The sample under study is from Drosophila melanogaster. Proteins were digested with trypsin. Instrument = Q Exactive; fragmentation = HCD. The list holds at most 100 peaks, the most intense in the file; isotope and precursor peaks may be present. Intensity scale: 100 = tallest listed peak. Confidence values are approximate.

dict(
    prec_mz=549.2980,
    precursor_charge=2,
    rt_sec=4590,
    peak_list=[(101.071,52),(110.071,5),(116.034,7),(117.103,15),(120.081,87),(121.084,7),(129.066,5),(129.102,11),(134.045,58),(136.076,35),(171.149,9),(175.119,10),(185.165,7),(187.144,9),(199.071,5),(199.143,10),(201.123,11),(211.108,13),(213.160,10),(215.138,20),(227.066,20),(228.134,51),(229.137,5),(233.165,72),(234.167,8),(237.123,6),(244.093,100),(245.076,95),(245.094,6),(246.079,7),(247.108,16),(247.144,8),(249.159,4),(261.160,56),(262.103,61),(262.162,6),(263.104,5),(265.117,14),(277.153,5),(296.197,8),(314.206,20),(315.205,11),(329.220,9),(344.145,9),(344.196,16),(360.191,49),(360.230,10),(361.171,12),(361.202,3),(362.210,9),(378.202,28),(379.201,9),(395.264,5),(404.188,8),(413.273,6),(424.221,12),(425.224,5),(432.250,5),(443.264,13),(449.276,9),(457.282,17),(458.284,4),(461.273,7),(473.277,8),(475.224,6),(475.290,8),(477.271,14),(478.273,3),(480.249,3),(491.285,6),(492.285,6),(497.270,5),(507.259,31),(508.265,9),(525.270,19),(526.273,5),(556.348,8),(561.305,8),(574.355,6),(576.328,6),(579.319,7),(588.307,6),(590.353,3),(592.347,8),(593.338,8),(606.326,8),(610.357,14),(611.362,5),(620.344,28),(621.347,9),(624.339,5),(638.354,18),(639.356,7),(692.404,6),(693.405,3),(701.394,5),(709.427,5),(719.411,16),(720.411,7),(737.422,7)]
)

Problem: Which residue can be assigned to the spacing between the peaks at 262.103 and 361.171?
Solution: The interval measures 99.068 and matches valine (V), residue mass 99.068.

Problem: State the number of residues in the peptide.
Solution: Residues: 9.

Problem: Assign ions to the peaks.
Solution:
  134.045 y1
  262.103 y2
  361.171 y3
  261.160 b2
  424.221 b3
  525.270 b4
  638.354 b5
  737.422 b6
  116.034 y1-18
  244.093 y2-18
  245.076 y2-17
  344.145 y3-17
  507.259 b4-18
  620.344 b5-18
  719.411 b6-18
  233.165 a2
  610.357 a5
  709.427 a6
  171.149 VV-28 internal
  185.165 LV-28 internal
  187.144 TL-28 internal
  199.143 VV internal
  213.160 LV internal
  215.138 TL internal
  228.134 VQ internal
  237.123 YT-28 internal
  247.108 YT-18 internal
  249.159 LY-28 internal
  265.117 YT internal
  277.153 LY internal
  296.197 TLV-18 internal
  314.206 TLV internal
  360.191 LYT-18 internal
  378.202 LYT internal
  413.273 TLVV internal
  477.271 YTLV internal
  491.285 LYTL internal
  101.071 Imm-Q
  120.081 Imm-F
  136.076 Imm-Y
  121.084 Imm-F+i
  229.137 VQ internal+i
  234.167 a2+i
  245.094 y2-18+i
  246.079 y2-17+i
  262.162 b2+i
  263.104 y2+i
  379.201 LYT internal+i
  425.224 b3+i
  478.273 YTLV internal+i
  508.265 b4-18+i
  526.273 b4+i
  611.362 a5+i
  621.347 b5-18+i
  639.356 b5+i
  720.411 b6-18+i

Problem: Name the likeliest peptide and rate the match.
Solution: FLYTLVVQD (99%)